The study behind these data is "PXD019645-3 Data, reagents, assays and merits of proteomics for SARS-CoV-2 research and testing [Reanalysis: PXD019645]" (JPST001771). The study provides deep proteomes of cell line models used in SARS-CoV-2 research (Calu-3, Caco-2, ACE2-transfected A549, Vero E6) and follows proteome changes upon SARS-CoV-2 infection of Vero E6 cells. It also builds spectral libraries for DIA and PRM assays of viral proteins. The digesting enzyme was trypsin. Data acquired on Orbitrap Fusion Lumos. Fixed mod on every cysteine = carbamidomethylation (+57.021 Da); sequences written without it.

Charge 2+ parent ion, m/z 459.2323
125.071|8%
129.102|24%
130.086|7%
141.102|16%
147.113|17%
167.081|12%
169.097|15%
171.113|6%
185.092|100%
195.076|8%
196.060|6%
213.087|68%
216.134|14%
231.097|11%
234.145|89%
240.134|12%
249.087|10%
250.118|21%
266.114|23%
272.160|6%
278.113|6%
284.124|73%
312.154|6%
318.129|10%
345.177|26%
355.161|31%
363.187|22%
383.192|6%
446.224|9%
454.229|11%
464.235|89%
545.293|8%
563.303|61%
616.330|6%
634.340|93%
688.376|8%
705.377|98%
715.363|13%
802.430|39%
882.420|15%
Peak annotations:
y1	147.113
y2	234.145
y3	363.187
y4	464.235
y5	563.303
y6	634.340
y7	705.377
y8	802.430
b2	213.087
b3	284.124
b4	355.161
b5	454.229
y1-H2O	129.102
y1-NH3	130.086
y2-H2O	216.134
y3-H2O	345.177
y4-H2O	446.224
y5-H2O	545.293
y6-H2O	616.330
b2-H2O	195.076
b3-H2O	266.114
a2	185.092
internal PA-CO	141.102
internal PA	169.097
internal AV	171.113
internal TE	231.097
internal PAA	240.134
internal AVT	272.160
internal TES	318.129
Peptide matches:
* DPAAVTESK - 99%
Modified residues: none
Chemical formula: C38H64N10O16
Precursor error: -0.1 ppm
Share of listed intensity explained: 90%